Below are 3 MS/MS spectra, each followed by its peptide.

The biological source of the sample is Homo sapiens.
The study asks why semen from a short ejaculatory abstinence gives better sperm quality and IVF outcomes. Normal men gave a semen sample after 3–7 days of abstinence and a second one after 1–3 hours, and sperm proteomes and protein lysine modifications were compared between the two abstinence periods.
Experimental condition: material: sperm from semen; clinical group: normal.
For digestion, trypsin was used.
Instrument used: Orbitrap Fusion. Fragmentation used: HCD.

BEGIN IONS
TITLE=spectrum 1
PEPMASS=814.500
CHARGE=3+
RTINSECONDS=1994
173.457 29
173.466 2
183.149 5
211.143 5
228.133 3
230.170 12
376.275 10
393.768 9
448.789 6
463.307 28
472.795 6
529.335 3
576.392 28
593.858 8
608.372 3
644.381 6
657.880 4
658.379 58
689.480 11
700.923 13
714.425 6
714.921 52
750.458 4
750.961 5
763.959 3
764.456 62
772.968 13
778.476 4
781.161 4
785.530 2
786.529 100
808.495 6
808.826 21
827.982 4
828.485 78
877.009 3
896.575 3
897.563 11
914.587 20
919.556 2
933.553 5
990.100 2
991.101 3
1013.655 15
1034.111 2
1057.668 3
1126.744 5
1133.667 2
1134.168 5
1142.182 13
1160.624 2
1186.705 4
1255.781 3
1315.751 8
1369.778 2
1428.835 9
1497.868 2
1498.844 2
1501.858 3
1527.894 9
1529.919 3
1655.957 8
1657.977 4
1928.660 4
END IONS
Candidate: [TMT6plex]-K[Succinyl]K[TMT6plex]ELEEIVQPIISK[TMT6plex]
Probability correct: 0.85
Other contenders: -
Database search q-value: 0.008 | From protein: Endoplasmic reticulum chaperone BiP (HSPA5, P11021) | Organism: Homo sapiens | Measured neutral mass: 2440.478 Da | Order taken from the database: K1-E3
Assignments: 183.149 (int PI-CO); 211.143 (int PI); 228.133 (int VQ); 230.170 (intact tag); 376.275 (y1); 393.768 (y5^2+); 448.789 (y6-H2O^2+); 463.307 (y2); 472.795 (b3^2+); 529.335 (b4^2+); 576.392 (y3); 593.858 (b5^2+); 658.379 (b6^2+); 689.480 (y4); 714.921 (b7^2+); 764.456 (b8^2+); 786.529 (y5); 808.495 (prec-H2O^3+); 808.826 (prec-NH3^3+); 828.485 (b9^2+); 877.009 (b10^2+); 896.575 (y6-H2O); 897.563 (y6-NH3); 914.587 (y6); 933.553 (b11^2+); 990.100 (b12^2+); 1013.655 (y7); 1057.668 (b4); 1126.744 (y8); 1186.705 (b5); 1255.781 (y9); 1315.751 (b6); 1428.835 (b7); 1527.894 (b8); 1655.957 (b9)

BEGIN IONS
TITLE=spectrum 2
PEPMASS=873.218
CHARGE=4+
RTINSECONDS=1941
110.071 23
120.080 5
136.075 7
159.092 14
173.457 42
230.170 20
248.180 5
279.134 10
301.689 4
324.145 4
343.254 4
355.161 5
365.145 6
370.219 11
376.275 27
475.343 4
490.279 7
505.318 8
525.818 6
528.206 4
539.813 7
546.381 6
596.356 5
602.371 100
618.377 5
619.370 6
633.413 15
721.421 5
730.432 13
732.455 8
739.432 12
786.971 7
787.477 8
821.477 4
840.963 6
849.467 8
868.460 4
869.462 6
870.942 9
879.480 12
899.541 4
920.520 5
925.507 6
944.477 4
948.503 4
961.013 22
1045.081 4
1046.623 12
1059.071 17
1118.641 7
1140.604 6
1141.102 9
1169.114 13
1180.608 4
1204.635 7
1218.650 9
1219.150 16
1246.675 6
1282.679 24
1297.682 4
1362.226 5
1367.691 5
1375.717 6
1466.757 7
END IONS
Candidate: [TMT6plex]-IEFISTMEGYK[TMT6plex]YPVYGVQWHPEK[TMT6plex] as its M+1 isotope
Probability correct: 0.99
Other contenders: -
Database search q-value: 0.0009 | From protein: Gamma-glutamyl hydrolase (GGH, Q92820) | Organism: Homo sapiens | Measured neutral mass: 3488.843 Da (M+1 peak) | Order taken from the database: E2-F3, S5-T6, M7-E8, G9-Y10, P13-V14
Assignments: 110.071 (imm(H)); 120.080 (imm(F)); 136.075 (imm(Y)); 159.092 (imm(W)); 230.170 (intact tag); 301.689 (y3^2+); 324.145 (int WH); 343.254 (b1); 370.219 (y4^2+); 376.275 (y1); 505.318 (y2); 602.371 (y3); 618.377 (int K[TMT6plex]YP); 619.370 (b3); 721.421 (y4-H2O); 732.455 (b4); 739.432 (y4); 868.460 (prec-H2O^4+); 879.480 (b11^2+); 920.520 (b6); 925.507 (y5); 961.013 (b12^2+); 1045.081 (y13^2+); 1059.071 (b14^2+); 1140.604 (b15^2+); 1141.102 (b15^2+ M+1); 1169.114 (b16^2+); 1180.608 (b8); 1218.650 (b17^2+); 1219.150 (b17^2+ M+1); 1282.679 (b18^2+); 1375.717 (b19^2+)

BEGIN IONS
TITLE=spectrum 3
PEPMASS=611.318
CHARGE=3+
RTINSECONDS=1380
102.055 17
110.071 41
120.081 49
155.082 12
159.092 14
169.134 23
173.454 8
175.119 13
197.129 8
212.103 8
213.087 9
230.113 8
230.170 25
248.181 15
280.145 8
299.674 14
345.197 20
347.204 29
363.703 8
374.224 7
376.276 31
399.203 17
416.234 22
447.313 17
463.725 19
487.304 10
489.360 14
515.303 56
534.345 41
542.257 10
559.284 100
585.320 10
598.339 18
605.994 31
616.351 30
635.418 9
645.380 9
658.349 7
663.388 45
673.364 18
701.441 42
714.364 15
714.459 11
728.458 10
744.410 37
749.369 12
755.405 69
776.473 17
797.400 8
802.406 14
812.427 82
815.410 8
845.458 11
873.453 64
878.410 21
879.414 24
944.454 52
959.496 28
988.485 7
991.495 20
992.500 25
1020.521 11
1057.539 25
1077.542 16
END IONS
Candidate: [TMT6plex]-N[Deamidated]AVTQEFGPVPDTAR
Probability correct: 0.99
Other contenders: -
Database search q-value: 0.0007 | From protein: Aconitate hydratase, mitochondrial (ACO2, Q99798) | Organism: Homo sapiens | Measured neutral mass: 1830.932 Da | Order taken from the database: P11-D12, T13-A14
Assignments: 102.055 (imm(E)); 120.081 (imm(F)); 155.082 (int GP); 169.134 (int PV-CO); 175.119 (y1); 197.129 (int PV); 212.103 (int TQ-H2O); 213.087 (int PD); 230.113 (int TQ); 230.170 (intact tag); 280.145 (y5^2+); 345.197 (b1); 347.204 (y3); 399.203 (b2-NH3); 416.234 (b2); 487.304 (a3); 515.303 (b3); 542.257 (y5-NH3); 559.284 (y5); 598.339 (b4-H2O); 616.351 (b4); 658.349 (y6); 744.410 (b5); 755.405 (y7); 812.427 (y8); 845.458 (a6); 873.453 (b6); 959.496 (y9); 1020.521 (b7); 1077.542 (b8)